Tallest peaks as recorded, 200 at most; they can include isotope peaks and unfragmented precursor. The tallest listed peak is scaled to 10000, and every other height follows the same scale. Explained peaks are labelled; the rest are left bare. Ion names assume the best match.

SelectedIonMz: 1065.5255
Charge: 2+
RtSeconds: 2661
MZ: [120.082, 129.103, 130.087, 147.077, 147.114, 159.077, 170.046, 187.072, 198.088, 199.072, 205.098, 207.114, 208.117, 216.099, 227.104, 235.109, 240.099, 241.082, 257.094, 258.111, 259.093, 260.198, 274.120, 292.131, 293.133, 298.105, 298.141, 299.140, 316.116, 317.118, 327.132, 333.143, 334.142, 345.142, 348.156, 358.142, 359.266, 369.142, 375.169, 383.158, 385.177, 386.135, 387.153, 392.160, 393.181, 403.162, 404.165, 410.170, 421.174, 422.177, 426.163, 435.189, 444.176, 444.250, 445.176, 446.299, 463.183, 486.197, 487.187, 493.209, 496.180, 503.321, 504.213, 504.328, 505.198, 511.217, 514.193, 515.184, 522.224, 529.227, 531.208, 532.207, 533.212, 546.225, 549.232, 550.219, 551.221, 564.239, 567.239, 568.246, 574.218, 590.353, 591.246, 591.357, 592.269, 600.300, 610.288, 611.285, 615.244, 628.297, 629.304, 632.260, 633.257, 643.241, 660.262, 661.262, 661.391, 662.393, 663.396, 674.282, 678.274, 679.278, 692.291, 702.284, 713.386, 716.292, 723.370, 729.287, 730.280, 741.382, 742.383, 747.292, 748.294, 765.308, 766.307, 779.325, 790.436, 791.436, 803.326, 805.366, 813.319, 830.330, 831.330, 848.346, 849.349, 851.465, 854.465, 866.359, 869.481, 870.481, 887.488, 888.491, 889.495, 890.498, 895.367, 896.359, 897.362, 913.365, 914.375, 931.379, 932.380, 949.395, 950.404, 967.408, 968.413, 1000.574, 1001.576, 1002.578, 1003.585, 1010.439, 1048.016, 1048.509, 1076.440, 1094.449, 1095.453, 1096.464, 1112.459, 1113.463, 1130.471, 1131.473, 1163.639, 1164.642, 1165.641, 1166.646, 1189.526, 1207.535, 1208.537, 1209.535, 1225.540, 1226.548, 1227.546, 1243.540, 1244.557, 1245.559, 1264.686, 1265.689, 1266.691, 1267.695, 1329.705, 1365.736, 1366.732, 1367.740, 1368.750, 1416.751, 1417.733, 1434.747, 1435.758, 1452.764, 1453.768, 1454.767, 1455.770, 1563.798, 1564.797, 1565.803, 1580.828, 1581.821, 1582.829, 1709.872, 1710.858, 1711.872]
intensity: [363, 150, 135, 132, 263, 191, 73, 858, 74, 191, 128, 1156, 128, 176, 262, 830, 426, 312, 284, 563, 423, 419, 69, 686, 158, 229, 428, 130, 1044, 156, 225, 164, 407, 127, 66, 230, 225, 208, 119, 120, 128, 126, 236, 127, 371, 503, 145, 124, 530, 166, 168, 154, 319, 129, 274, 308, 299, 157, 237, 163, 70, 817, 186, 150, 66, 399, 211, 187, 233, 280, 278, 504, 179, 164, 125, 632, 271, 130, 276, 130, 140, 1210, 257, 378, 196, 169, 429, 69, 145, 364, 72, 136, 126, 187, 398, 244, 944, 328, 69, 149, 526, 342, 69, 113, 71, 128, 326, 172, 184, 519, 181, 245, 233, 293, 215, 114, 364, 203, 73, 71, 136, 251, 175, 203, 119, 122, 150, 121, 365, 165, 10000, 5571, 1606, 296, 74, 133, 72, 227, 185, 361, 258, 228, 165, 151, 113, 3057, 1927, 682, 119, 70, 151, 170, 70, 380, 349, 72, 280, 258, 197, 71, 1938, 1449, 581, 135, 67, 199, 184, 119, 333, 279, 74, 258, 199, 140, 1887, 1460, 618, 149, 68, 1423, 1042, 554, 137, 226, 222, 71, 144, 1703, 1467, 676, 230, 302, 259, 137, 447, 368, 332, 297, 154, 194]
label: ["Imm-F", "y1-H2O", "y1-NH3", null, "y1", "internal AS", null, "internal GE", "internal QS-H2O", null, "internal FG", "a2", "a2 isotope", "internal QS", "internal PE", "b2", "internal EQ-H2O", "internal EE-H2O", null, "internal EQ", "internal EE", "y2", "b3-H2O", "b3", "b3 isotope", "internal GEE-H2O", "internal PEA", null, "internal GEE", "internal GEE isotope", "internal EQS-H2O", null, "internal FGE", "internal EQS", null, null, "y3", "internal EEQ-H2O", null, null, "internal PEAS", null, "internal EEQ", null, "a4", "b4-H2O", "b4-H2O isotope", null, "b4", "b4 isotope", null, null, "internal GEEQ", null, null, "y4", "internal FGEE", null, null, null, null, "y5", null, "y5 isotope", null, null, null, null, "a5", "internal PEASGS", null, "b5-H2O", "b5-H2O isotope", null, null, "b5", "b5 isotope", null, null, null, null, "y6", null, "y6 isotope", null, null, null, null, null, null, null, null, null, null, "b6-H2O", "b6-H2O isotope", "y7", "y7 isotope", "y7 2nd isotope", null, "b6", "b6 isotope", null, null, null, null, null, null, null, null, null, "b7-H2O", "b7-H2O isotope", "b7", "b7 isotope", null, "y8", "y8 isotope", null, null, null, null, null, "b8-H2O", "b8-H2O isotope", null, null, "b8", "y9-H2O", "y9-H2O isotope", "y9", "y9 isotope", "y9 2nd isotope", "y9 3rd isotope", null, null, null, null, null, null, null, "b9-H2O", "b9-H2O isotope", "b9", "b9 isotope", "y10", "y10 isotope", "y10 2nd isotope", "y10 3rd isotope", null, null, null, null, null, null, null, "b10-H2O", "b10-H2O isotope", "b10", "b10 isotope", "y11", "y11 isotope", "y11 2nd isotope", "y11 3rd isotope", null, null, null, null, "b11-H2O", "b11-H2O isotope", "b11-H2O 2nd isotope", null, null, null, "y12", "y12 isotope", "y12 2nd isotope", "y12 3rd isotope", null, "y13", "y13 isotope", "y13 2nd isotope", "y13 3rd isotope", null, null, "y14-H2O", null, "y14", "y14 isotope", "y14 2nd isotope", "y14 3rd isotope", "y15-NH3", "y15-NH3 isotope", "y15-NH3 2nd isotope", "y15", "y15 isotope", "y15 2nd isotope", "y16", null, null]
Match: SFGEEQSTTYLPEASGSVLK
How sure: 99%
Runners-up: none in contention
Mods: none; Molecular formula: C93H144N22O35; Error: +9.4 ppm; Bonds covered: 18 of 19; Species: Homo sapiens; Precursor neutral mass: 2129.036 Da; Order taken from the database: S1-F2

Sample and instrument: This sample is of Homo sapiens origin. Spectra were acquired by HCD fragmentation.